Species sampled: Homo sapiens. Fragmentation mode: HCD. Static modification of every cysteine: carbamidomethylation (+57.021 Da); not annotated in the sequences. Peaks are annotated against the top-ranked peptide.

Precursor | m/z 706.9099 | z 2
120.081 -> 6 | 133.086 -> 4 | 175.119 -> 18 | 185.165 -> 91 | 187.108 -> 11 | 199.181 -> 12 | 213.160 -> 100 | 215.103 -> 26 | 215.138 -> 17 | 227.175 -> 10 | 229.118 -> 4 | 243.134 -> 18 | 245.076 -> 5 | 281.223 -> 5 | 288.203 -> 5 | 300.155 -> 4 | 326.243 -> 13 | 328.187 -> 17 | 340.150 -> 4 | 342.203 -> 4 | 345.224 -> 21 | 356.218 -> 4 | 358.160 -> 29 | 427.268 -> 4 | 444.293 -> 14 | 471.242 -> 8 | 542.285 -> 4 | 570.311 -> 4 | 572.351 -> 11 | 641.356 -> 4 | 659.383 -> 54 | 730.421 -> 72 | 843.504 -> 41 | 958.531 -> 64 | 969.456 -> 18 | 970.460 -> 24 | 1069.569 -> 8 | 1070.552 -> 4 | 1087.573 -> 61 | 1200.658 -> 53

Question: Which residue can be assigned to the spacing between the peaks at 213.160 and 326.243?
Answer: The gap comes to 113.083. The residue that fits is leucine or isoleucine (L/I), residue mass 113.084.

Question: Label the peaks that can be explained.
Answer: b2 = 213.160, a2 = 185.165, y7 = 730.421, y9 = 958.531, y10 = 1087.573, y6 = 659.383, y11 = 1200.658, y8 = 843.504, internal LED = 358.160, y3 = 345.224, y1 = 175.119, internal LE = 243.134, internal LE-CO = 215.138, y4 = 444.293, b3 = 326.243, internal LL-CO = 199.181, y5 = 572.351, internal LL = 227.175, y10-H2O = 1069.569, internal LLED = 471.242, y2 = 288.203, internal ED = 245.076, y10-NH3 = 1070.552, b5 = 570.311, internal DLA = 300.155, internal LLE = 356.218, internal DL = 229.118, internal LED-H2O = 340.150, y4-NH3 = 427.268

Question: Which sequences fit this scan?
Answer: VLLEDLASQVGLR
ID confidence: confident

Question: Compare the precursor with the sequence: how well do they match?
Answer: From the calculated m/z, 706.9090, an error of +1.3 ppm follows.

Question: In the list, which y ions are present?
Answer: y1, y2, y3, y4, y5, y6, y7, y8, y9, y10 and y11.

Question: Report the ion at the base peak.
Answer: Peak at m/z 213.160, assigned b2: the first 2 residues (VL), charge 1+.